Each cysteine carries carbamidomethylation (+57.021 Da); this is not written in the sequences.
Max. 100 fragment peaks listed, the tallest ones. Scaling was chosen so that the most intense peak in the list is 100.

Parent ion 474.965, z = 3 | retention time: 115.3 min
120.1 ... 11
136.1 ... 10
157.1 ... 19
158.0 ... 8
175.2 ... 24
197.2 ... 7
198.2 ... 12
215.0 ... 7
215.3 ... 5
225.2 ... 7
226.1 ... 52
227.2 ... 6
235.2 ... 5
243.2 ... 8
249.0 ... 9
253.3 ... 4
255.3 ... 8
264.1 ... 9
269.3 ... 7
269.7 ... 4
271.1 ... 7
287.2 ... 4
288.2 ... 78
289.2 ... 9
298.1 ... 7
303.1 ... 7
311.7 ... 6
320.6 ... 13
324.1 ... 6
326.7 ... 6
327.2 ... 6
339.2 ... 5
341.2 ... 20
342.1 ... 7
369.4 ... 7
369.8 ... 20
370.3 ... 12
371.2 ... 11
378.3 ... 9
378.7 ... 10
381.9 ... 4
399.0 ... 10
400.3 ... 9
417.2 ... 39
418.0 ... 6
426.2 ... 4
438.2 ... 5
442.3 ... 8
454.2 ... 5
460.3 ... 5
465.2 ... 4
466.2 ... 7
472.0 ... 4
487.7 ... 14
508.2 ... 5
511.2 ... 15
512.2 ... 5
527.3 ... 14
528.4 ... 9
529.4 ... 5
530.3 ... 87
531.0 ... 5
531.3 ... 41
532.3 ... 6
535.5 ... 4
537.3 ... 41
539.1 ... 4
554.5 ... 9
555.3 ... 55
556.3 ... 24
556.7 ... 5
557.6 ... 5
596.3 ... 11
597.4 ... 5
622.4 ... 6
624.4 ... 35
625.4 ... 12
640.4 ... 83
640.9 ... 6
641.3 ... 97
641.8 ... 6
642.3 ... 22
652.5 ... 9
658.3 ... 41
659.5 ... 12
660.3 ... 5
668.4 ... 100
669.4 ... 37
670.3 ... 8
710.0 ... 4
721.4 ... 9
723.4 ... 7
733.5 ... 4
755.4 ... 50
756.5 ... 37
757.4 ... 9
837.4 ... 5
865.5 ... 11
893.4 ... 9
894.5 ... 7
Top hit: AIRLTLPQLEIR - confident
Modified residues: none; Theoretical neutral mass: 1421.8718 Da; Cleavages seen: 8 of 11; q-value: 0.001; Source protein: Angiotensinogen (Agt, P11859); Species: Mus musculus
What each peak is: 157.1 = a2 or y1-18 | 175.2 = y1 | 288.2 = y2 | 341.2 = b3 | 378.7 = y6^2 | 417.2 = y3 | 418.0 = y3+i | 527.3 = a5 | 530.3 = y4 | 537.3 = b5-18 | 555.3 = b5 | 556.3 = b5+i | 641.3 = y5-17 | 658.3 = y5 | 659.5 = y5+i | 668.4 = b6 | 669.4 = b6+i | 755.4 = y6 | 893.4 = b8

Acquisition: Organism(s): Mus musculus. The sample was digested using trypsin. Fragments were measured at unit resolution, so match them within 0.5 m/z.